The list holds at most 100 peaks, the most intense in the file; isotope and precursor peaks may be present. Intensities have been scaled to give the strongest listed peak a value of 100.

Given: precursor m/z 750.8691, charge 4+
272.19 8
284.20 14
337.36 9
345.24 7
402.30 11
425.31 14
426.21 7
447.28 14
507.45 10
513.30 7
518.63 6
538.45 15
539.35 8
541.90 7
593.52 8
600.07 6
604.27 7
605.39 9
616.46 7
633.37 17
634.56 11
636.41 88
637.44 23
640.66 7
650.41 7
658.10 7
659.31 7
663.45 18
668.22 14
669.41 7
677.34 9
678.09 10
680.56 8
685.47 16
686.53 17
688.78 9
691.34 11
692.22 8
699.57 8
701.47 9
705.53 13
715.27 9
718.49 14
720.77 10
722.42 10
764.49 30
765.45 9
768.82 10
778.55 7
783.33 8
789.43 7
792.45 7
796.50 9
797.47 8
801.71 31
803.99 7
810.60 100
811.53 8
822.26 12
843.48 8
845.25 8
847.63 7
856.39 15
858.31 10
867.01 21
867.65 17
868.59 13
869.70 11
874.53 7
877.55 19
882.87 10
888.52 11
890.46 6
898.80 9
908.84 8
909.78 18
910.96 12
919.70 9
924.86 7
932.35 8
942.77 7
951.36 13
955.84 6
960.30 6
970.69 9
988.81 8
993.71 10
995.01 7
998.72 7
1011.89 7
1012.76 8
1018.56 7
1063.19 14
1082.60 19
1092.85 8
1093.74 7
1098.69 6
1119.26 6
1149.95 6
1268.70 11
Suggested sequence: KYC[+71.0371]GIPGEYWLGNDKISQLTNM[+15.9949]GPTK, probability 70%
Marked peaks:
* 345.24 = y3
* 402.30 = y4
* 541.90 = b9++
* 636.41 = b5
* 637.44 = b5 M+1
* 663.45 = y6
* 691.34 = b11++
* 764.49 = y7
* 765.45 = y7 M+1
* 801.71 = y15-H2O++
* 810.60 = y15++
* 867.01 = y16++
* 877.55 = y8
* 898.80 = b15++
* 960.30 = y17++
* 998.72 = b17++
* 1082.60 = b9
* 1119.26 = b19++
* 1268.70 = b10

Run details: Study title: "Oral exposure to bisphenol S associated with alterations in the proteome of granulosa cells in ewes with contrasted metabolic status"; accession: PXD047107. The sample under study is from Ovis aries. Enzyme used for proteolysis: trypsin. MS used: LTQ Orbitrap Velos. Expect fragment mass errors of up to 0.5 m/z.